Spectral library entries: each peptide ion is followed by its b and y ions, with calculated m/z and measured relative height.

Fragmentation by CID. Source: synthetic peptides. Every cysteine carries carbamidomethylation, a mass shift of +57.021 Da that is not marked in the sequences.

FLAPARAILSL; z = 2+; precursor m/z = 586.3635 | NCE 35
219.1339 : 19 "y2+", 261.1598 : 36 "b2+", 332.1969 : 45 "b3+", 332.2180 : 45 "y3+", 364.2161 : 1 "b7++"
420.7581 : 14 "b8++", 420.7687 : 14 "y8++", 429.2496 : 3 "b4+", 445.3021 : 1 "y4+", 456.2873 : 42 "y9++"
477.3002 : 9 "b9++", 500.2867 : 3 "b5+", 512.8293 : 2 "y10++", 516.3392 : 2 "y5+", 520.8162 : 40 "b10++"
656.3879 : 1 "b6+", 672.4403 : 5 "y6+", 727.4250 : 3 "b7+", 743.4774 : 1 "y7+", 840.5090 : 100 "b8+"
840.5302 : 100 "y8+", 911.5673 : 32 "y9+", 953.5931 : 52 "b9+", 1024.6514 : 1 "y10+", 1040.6251 : 7 "b10+"

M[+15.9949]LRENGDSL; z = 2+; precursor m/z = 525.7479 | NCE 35
219.1339 : 21 "y2+", 261.1267 : 3 "b2+", 330.6603 : 1 "b5++", 334.1609 : 1 "y3+", 359.1711 : 1 "b6++"
391.1823 : 1 "y4+", 395.6881 : 1 "y7++", 416.6845 : 11 "b7++", 417.2278 : 11 "b3+", 452.2302 : 39 "y8++"
460.2005 : 100 "b8++", 505.2253 : 3 "y5+", 546.2704 : 5 "b4+", 634.2679 : 2 "y6+", 660.3134 : 11 "b5+"
717.3348 : 7 "b6+", 790.3690 : 7 "y7+", 832.3618 : 42 "b7+", 903.4531 : 2 "y8+", 919.3938 : 15 "b8+"

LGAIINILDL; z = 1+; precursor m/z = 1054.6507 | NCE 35
355.2340 : 2 "b4+", 360.2129 : 1 "y3+", 468.3181 : 5 "b5+", 473.2970 : 1 "y4+", 582.3610 : 18 "b6+"
587.3399 : 5 "y5+", 695.4450 : 50 "b7+", 700.4240 : 5 "y6+", 808.5291 : 29 "b8+", 813.5081 : 1 "y7+"
884.5452 : 5 "y8+", 923.5560 : 100 "b9+", 941.5666 : 15 "y9+"

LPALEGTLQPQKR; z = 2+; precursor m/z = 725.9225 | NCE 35
211.1441 : 2 "b2+", 282.1812 : 16 "b3+", 303.2139 : 3 "y2+", 385.2376 : 1 "y6++", 395.2653 : 6 "b4+"
431.2725 : 2 "y3+", 464.2722 : 7 "y8++", 524.3079 : 23 "b5+", 528.3253 : 100 "y4+", 581.3293 : 3 "b6+"
585.3355 : 28 "y10++", 620.8541 : 20 "y11++", 656.3839 : 39 "y5+", 669.3804 : 67 "y12++", 682.3770 : 17 "b7+"
769.4679 : 28 "y6+", 795.4611 : 9 "b8+", 870.5156 : 18 "y7+", 923.5197 : 35 "b9+", 927.5370 : 86 "y8+"
1020.5724 : 1 "b10+", 1056.5796 : 53 "y9+", 1148.6310 : 2 "b11+", 1169.6637 : 14 "y10+", 1240.7008 : 17 "y11+"
1276.7260 : 6 "b12+", 1337.7535 : 1 "y12+"